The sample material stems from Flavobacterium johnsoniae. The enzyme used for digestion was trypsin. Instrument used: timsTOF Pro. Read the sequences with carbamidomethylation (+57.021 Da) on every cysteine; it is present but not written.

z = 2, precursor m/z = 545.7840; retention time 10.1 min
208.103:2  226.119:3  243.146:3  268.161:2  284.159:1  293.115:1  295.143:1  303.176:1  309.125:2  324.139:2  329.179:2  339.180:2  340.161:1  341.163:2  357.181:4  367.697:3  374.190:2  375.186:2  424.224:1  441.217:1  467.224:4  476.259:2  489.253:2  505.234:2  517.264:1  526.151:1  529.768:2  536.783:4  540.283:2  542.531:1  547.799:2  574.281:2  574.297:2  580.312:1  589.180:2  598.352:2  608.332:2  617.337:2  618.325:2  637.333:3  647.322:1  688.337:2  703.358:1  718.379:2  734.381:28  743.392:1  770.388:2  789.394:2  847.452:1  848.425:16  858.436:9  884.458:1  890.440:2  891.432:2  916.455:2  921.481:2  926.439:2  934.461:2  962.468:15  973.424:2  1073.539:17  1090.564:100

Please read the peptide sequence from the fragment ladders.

From precursor m/z 545.7840 and charge 2+, the neutral mass comes to 1089.553 Da.

Reading the y ions from the C-terminus, with water plus a proton (19.018) as the start:
y? 467.224: +448.206 = an open gap
y? 580.312: +113.088 = L/I
y? 637.333: +57.021 = G
y? 734.381: +97.048 = P
y? 848.425: +114.044 = N
y? 962.468: +114.043 = N
From the final y ion to the whole peptide (MH+): 128.09 = K

b series, read from the N-terminus, beginning at a proton (1.007):
b2 243.146: +242.139 = a gap (could be E + L/I, or K + N, in either order)
b3 357.181: +114.035 = N
b? 916.455: +559.274 = an open gap
From: last b ion; to: whole peptide (MH+ - H2O); difference: 156.10 = R

b 916.455 plus y 467.224 differs from the neutral mass plus two protons by 292.11 = a gap (could be E + Y, in either order)

These singly charged ions give only part of the sequence: KNNPGL<gap 292.11>R. Mass does not tell L from I, so L stands for either.

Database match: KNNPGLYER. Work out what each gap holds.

Gap 292.11 -> YE (292.106)
Calculated mass 1089.557 Da; observed 1089.553 Da.

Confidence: high, 99%
Assigned peaks:
- 467.224: y3 +YER
- 580.312: y4 +L
- 637.333: y5 +G
- 734.381: y6 +P
- 367.697: y6 2+
- 848.425: y7 +N
- 962.468: y8 +N
- 243.146: b2 +KN
- 357.181: b3 +N
- 916.455: b8
- 226.119: b2-NH3
- 339.180: b3-H2O
- 340.161: b3-NH3
- 770.388: b7-NH3
- 536.783: precursor-H2O 2+
- 1090.564: precursor